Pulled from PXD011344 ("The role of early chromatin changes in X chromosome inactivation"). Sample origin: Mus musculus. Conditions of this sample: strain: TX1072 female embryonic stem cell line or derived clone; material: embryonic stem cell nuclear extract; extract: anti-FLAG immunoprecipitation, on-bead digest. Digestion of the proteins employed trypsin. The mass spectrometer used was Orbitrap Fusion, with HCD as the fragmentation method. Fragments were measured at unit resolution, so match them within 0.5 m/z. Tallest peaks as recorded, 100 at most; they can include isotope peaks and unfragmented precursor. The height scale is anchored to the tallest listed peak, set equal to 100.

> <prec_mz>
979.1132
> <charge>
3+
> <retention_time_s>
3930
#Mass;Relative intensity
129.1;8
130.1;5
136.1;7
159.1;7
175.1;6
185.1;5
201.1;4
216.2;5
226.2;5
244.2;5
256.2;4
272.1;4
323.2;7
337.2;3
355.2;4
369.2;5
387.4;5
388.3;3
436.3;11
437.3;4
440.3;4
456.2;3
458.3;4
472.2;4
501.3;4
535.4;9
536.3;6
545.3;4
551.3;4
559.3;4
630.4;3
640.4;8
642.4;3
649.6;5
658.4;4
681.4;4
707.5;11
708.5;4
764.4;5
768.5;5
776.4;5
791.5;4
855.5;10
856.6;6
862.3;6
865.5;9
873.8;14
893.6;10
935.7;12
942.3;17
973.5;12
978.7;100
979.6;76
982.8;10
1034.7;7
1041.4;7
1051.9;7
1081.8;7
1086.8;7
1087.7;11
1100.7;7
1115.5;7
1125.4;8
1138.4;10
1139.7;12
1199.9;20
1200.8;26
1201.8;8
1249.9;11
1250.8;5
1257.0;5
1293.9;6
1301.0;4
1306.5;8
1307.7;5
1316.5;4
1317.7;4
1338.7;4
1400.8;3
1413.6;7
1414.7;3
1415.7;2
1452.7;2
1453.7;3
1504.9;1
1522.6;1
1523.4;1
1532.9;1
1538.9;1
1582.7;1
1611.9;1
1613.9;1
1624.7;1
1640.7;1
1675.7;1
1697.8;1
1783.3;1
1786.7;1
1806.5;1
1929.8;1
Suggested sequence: WSLASLPSSGYGTNTPSSTVSSSCSSQEK
Match confidence: almost certain, 99%
Modifications: none; Monoisotopic mass: 2934.3189 Da; Error: -0.4 ppm; Intensity explained: 26%; Backbone bonds with an ion: 13 of 28; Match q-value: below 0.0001; Precursor neutral mass: 2934.318 Da
Annotated peaks:
- y6, 681.4
- y7, 768.5
- y8, 855.5
- y9, 942.3
- y10, 1041.4
- y13, 1316.5
- y14, 1413.6
- y14 2+, 707.5
- y17 2+, 865.5
- y18, 1786.7
- y18 2+, 893.6
- y23 2+, 1139.7
- b3, 387.4
- b4, 458.3
- b5, 545.3
- b6, 658.4
- y1-H2O, 129.1
- y16-NH3, 1611.9
- b2-H2O, 256.2
- b3-H2O, 369.2
- b4-H2O, 440.3
- b6-H2O, 640.4
- b15-H2O, 1504.9
- a6, 630.4
- parent-H2O 3+, 973.5
- imm. Y, 136.1
- imm. W, 159.1
- y8 iso1, 856.6
- y13 iso1, 1317.7
- y14 iso1, 1414.7